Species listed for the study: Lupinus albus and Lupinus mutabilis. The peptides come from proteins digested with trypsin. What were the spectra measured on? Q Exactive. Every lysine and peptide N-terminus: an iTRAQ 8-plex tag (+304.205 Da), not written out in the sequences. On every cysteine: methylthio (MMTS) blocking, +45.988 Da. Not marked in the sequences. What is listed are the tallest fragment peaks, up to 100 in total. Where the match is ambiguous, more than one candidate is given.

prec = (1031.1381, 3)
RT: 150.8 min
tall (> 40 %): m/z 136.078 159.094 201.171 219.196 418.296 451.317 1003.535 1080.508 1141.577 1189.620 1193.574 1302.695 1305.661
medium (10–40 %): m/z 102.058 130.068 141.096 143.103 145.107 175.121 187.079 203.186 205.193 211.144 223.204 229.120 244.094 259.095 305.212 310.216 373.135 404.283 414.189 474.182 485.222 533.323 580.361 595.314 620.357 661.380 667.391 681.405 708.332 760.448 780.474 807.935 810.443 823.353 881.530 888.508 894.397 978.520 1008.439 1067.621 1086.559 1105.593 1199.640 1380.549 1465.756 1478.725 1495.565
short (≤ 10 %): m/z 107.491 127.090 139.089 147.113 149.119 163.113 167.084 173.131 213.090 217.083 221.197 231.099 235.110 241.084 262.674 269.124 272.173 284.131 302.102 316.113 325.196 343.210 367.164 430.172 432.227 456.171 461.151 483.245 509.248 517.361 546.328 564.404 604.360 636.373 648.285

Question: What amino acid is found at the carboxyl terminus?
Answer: Arginine, symbol R.

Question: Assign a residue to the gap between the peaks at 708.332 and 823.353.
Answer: With a residue mass of 115.027, aspartate (D) matches the gap of 115.021.

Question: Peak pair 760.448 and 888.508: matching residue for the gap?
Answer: The observed gap, 128.060, agrees with the residue mass of glutamine (Q), 128.059.

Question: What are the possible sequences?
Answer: LDQVQDWLYMDGEDANADEFQER (high, 99%)

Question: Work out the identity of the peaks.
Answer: 136.078 Imm-Y | 1003.535 b6 | 159.094 Imm-W | 418.296 b1 | 1302.695 b8 | 1189.620 b7 | 533.323 b2 | 1008.439 y8 | 823.353 y6 | 305.212 intact tag | 708.332 y5 | 661.380 b3 | 894.397 y7 | 1380.549 y12 | 175.121 y1 | 760.448 b4 | 1465.756 b9 | 888.508 b5 | 373.135 int(GEDA) | 316.113 int(EDA) | 432.227 y3 | 430.172 int(QDW)

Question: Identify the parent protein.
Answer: Putative Heat shock protein 70 family (Lalb_Chr22g0360831, A0A6A5N8J7, Lupinus albus), residues 704 to 726 (not unique: other genes encoding it, 2).